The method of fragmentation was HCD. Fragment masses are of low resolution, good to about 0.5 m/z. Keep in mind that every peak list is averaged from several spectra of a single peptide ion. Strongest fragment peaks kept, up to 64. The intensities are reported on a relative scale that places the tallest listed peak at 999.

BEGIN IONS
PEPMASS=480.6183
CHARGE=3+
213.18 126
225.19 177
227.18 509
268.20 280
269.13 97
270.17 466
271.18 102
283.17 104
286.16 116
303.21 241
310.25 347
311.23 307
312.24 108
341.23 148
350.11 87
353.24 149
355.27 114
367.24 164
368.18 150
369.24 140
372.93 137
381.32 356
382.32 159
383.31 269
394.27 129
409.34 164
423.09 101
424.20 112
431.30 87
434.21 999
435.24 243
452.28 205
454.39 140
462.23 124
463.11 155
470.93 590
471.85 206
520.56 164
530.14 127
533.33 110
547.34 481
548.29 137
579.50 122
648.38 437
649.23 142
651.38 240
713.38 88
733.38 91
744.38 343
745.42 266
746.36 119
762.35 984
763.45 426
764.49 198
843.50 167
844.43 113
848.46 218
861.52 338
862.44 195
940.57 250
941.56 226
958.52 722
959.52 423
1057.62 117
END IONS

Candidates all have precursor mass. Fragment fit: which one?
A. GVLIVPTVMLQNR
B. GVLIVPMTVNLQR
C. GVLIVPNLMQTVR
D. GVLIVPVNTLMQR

Result: D, GVLIVPVNTLMQR.

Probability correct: 99%
Fragment matches: 303.21 (y2), 434.21 (y3), 547.34 (y4), 648.38 (y5), 762.35 (y6), 861.52 (y7), 431.30 (y7^2), 958.52 (y8), 1057.62 (y9), 270.17 (b3), 383.31 (b4), 579.50 (b6), 286.16 (y2-NH3), 843.50 (y7-H2O), 940.57 (y8-H2O), 355.27 (a4), 454.39 (a5), 435.24 (y3 M+1), 548.29 (y4 M+1), 649.23 (y5 M+1), 763.45 (y6 M+1), 844.43 (y7-H2O M+1), 862.44 (y7 M+1), 959.52 (y8 M+1)